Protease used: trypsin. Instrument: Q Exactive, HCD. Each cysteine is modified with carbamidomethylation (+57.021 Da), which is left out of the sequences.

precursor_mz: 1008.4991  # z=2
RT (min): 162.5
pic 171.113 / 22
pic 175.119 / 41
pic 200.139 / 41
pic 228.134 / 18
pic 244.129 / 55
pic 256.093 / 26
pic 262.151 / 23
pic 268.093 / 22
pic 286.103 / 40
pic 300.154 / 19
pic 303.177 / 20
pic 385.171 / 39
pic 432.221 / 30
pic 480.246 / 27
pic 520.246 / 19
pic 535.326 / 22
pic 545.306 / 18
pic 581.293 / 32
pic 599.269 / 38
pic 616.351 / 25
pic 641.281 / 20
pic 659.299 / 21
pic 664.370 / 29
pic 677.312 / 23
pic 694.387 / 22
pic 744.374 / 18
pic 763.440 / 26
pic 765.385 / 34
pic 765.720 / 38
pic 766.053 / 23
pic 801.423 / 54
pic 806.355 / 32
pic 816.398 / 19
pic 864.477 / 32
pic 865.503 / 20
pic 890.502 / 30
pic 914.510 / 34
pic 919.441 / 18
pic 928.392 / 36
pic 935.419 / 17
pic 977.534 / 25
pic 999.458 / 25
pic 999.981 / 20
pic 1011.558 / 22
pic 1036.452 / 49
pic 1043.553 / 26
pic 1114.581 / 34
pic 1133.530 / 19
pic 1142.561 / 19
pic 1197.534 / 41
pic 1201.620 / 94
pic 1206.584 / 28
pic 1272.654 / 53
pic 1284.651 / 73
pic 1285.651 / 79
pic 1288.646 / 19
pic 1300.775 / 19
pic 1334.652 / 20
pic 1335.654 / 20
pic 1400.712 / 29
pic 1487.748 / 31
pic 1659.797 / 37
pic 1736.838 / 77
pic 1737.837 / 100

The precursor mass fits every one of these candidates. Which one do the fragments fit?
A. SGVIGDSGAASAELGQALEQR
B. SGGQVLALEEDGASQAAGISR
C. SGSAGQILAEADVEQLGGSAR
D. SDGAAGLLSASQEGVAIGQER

SGVIGDSGAASAELGQALEQR, labeled A. b and y ions matched in the spectrum: 16 for A, 2 for B, 1 for C and 2 for D.

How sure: 0.90
Assigned peaks: 175.119 is y1, 244.129 is b3, 300.154 is int ELG, 303.177 is y2, 432.221 is y3, 545.306 is y4, 616.351 is y5, 744.374 is y15^2, 801.423 is y7, 914.510 is y8, 999.981 is parent-NH3^2, 1043.553 is y9, 1114.581 is y10, 1201.620 is y11, 1272.654 is y12, 1400.712 is y14, 1487.748 is y15, 1659.797 is y17